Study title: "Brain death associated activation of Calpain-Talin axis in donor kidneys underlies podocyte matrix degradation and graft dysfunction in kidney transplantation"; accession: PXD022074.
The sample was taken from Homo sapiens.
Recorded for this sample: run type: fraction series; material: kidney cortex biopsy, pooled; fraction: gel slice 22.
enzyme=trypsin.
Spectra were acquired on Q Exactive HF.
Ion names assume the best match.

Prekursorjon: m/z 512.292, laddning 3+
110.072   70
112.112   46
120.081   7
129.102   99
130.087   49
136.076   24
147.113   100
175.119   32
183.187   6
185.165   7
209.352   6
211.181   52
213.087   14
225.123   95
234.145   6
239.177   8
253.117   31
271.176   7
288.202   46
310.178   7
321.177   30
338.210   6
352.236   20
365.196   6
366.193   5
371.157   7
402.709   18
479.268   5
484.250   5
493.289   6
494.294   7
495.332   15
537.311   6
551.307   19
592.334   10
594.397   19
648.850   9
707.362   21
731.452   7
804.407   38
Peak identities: 147.113 = y1 | 234.145 = y2 | 321.177 = y3 | 592.334 = y6 | 707.362 = y7 | 804.407 = y8 | 402.709 = y8++ | 648.850 = y12++ | 239.177 = b2 | 495.332 = b4 | 594.397 = b5 | 731.452 = b6 | 551.307 = b10++ | 129.102 = y1-H2O | 130.087 = y1-NH3 | 211.181 = a2 | 213.087 = internal PD | 365.196 = internal QVH | 371.157 = internal PDTG | 493.289 = internal KQVH | 110.072 = immonium H
Peptide candidates:
1. (+26.02)-VLKQVHPDTGISSK: 0.85
Modifications: an acetaldehyde adduct on the N-terminus
Calculated monoisotopic mass: 1533.8515 Da
Matched intensity: 62%
Bonds covered: 10 of 13